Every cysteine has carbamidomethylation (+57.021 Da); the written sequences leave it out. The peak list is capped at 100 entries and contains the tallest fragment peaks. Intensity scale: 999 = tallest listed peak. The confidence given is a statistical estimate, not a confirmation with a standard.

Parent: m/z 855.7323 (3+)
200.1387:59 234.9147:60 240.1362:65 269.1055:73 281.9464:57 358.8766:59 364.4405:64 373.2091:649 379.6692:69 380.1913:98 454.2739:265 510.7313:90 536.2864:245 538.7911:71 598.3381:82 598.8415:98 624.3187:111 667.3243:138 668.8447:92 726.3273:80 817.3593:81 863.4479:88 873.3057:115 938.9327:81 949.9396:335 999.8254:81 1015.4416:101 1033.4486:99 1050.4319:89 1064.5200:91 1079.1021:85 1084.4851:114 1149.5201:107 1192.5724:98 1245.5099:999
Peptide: (+43.01)-ILEHMPVSNQKPDTDEAEDPEK
Conf.: good, 90%
Close rivals: none
Calculated monoisotopic mass: 2564.1701 Da; Precursor mass error: +2.0 ppm; Explained intensity: 61%; Bond coverage: 9 of 21; Species: Homo sapiens; Precursor neutral mass: 2564.175 Da
Labelled peaks: 269.1055 is int. HM; 373.2091 is y3; 380.1913 is int. LEH; 536.2864 is b4; 667.3243 is b5; 817.3593 is y7; 863.4479 is b7; 949.9396 is y17++; 1015.4416 is y18++; 1033.4486 is y9; 1064.5200 is b9; 1192.5724 is b10; 1245.5099 is y11

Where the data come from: The sample originates from Homo sapiens. Proteins were proteolysed with trypsin. Fragmentation was carried out by HCD.